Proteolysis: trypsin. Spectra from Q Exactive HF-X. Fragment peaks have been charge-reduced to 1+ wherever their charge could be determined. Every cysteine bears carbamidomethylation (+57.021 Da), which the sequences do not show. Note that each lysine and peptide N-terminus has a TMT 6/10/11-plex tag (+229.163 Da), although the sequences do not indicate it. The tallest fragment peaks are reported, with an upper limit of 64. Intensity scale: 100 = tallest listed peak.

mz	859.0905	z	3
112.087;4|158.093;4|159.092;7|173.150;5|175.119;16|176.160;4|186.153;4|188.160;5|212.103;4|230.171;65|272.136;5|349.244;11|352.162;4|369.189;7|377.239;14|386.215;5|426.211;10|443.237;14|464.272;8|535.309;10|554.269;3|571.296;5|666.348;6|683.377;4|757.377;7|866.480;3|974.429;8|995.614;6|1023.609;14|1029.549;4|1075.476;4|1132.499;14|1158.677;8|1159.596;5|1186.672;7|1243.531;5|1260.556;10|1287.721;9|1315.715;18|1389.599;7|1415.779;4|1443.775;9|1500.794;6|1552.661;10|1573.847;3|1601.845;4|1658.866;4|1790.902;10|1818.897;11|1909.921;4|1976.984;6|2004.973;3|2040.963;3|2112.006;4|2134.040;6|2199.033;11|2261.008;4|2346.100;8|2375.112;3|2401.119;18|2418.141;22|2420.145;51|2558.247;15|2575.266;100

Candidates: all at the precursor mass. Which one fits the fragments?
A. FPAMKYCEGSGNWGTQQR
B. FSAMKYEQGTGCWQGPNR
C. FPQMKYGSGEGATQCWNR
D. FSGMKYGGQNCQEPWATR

B, namely FSAMKYEQGTGCWQGPNR. Compare the matched b and y ions: 4 for A, 28 for B, 4 for C and 6 for D.

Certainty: 0.99
Fragment assignments: precursor 2575.266, intact tag 230.171, b7 1315.715, y1 175.119, y4 443.237, b1 377.239, b5 1023.609, y10 1132.499, b12 1818.897, y17 2199.033, a1 349.244, y4-NH3 426.211, y11 1260.556, a12 1790.902, y13 1552.661, b3 535.309, b8 1443.775, a7 1287.721, b2 464.272, y8 974.429, a6 1158.677, y12 1389.599, b6 1186.672, imm W 159.092, y3-NH3 369.189, y6 757.377, b4 666.348, b9 1500.794, a13 1976.984, a5 995.614, y2-NH3 272.136, y5 571.296, y11-NH3 1243.531, y3 386.215, b11 1658.866, y16 2112.006, a8 1415.779, imm R-NH3 112.087, y9 1075.476, b10 1601.845, y14 1909.921, internal PN 212.103, y1-NH3 158.093, y15 2040.963, y5-NH3 554.269, b13 2004.973, a10 1573.847